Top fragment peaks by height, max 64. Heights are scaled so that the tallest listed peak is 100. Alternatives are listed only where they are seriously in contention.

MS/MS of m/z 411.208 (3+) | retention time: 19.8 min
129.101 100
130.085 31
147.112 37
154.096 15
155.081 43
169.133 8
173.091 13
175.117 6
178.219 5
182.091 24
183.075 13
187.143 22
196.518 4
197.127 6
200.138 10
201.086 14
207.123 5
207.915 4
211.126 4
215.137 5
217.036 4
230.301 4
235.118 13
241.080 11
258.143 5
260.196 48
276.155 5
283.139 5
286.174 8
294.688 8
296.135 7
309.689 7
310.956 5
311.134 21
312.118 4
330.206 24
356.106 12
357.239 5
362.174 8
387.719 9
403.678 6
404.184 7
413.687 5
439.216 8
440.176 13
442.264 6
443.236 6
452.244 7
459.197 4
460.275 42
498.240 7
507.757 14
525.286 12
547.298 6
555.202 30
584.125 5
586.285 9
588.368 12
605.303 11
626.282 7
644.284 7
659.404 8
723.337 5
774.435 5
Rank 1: QAEEDAKAELK - confident
Chemical formula: C51H86N14O21
Calculated monoisotopic mass: 1230.6092 Da
Matched intensity: 62%
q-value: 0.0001
Protein: Elongation factor Ts (tsf, A5FJI4)
Location: 244-254
Measured neutral mass: 1230.602 Da
Order not fixed by the main ion series: Q1-E3, A8-E9
Peak labels:
129.101	y1-H2O
260.196	y2
460.275	y4
147.112	y1
130.085	y1-NH3
555.202	b5-H2O
330.206	y6^2
182.091	b2-H2O
311.134	b3-H2O
507.757	y9-H2O^2
201.086	int AE
173.091	int AE-CO
183.075	b2-NH3
440.176	b4-H2O
588.368	y5
200.138	int AK
387.719	y7^2
659.404	y6
294.688	y5^2
286.174	y5-NH3^2
452.244	y8^2
442.264	y4-H2O
443.236	y8-H2O^2
774.435	y7
312.118	b3-NH3

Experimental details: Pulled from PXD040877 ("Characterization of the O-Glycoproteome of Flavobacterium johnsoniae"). Sample source (organism): Flavobacterium johnsoniae UW101. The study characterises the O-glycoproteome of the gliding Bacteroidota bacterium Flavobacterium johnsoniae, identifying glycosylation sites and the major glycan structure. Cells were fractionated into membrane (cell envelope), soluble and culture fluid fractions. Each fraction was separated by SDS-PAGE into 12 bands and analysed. Protease for the digest: trypsin. Acquisition instrument: Orbitrap Fusion Lumos.